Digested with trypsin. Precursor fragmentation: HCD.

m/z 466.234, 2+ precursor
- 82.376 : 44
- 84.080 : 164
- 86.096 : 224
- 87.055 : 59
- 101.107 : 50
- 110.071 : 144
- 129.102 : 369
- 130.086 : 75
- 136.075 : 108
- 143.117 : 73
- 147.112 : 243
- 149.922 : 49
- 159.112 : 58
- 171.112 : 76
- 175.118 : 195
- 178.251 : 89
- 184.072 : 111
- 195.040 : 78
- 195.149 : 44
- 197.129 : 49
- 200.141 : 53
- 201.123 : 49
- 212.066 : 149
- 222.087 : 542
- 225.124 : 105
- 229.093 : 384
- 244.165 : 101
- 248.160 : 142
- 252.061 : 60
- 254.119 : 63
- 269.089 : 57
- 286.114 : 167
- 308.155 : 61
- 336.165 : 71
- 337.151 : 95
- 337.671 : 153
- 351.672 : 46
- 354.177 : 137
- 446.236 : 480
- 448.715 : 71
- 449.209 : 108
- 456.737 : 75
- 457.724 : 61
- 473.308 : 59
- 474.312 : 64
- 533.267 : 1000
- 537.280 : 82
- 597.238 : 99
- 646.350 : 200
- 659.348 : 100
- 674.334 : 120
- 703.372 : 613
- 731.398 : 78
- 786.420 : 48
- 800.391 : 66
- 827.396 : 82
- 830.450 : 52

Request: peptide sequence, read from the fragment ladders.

Precursor: m/z 466.234; charge: 2+; neutral mass: 930.453 Da.

Starting from water plus a proton (19.018), the y series reads from the C-terminus:
y1 175.118: +156.100 = R
y? 446.236: +271.118 = a gap, perhaps D + R
y? 533.267: +87.031 = S
y? 646.350: +113.083 = L/I
y? 703.372: +57.022 = G
Subtract the last y ion from the whole peptide (MH+): 228.09 = a gap, perhaps M + P, or N + N

From the N-terminus, the b series, with one proton (1.007) as its origin:
b2 229.093: +228.086 = a gap, perhaps M + P, or N + N
b3 286.114: +57.021 = G

Combined: <gap 228.086>GLS<gap 271.118>R. These steps give only the mass of each gap. L stands for leucine or isoleucine, which have the same mass.

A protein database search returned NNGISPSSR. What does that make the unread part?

228.086: NN, 228.086 by calculation
271.118: PSS, 271.117 by calculation
The peptide's calculated mass is 930.452 Da.

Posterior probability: 99%
Fragment assignments: imm(L/I) 86.096; a1 87.055; int(GI-CO) 143.117; int(GI) 171.112; y1 175.118; int(IS) 201.123; b2-NH3 212.066; b2 229.093; b3-NH3 269.089; b3 286.114; y4 446.236; prec-NH3²⁺ 457.724; y5 533.267; y6 646.350; y7 703.372; y8-NH3 800.391